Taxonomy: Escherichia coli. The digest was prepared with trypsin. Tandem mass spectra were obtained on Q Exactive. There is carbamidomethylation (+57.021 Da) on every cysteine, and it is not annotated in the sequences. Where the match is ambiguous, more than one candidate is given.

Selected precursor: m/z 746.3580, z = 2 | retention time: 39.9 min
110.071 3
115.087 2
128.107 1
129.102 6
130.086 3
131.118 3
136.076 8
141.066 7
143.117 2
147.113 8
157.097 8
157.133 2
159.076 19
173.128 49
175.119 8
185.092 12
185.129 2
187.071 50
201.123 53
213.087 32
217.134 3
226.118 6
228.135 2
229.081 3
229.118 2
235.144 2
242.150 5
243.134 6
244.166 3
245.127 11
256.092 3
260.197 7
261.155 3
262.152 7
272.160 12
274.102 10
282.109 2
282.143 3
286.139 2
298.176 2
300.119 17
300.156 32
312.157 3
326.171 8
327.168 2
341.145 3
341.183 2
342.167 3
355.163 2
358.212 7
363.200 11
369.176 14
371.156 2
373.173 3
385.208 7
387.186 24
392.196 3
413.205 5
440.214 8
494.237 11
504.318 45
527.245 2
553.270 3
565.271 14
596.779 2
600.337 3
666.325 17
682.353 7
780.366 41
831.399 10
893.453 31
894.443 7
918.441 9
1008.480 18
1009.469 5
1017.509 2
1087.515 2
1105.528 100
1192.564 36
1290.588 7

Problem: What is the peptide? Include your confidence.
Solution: GEISPDINTAMTSR - 0.99

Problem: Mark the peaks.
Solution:
m/z 175.119: y1
m/z 262.152: y2
m/z 363.200: y3
m/z 494.237: y4
m/z 565.271: y5
m/z 666.325: y6
m/z 780.366: y7
m/z 893.453: y8
m/z 1008.480: y9
m/z 1105.528: y10
m/z 553.270: y10^2
m/z 1192.564: y11
m/z 596.779: y11^2
m/z 187.071: b2
m/z 300.156: b3
m/z 387.186: b4
m/z 245.127: y2-NH3
m/z 1087.515: y10-H2O
m/z 282.143: b3-H2O
m/z 369.176: b4-H2O
m/z 159.076: a2
m/z 272.160: a3
m/z 157.097: int SP-CO
m/z 173.128: int IS-CO
m/z 185.092: int SP
m/z 201.123: int IS
m/z 213.087: int PD
m/z 228.135: int IN
m/z 229.118: int DI
m/z 243.134: int EI
m/z 282.109: int SPD-H2O
m/z 298.176: int ISP
m/z 300.119: int SPD
m/z 326.171: int PDI
m/z 413.205: int ISPD
m/z 440.214: int PDIN

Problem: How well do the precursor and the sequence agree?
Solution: m/z calculated: 746.3590. Resulting error: -1.4 ppm.

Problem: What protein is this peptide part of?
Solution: HTH-type transcriptional regulator UidR (uidR, P0ACT8), residues 144 to 157.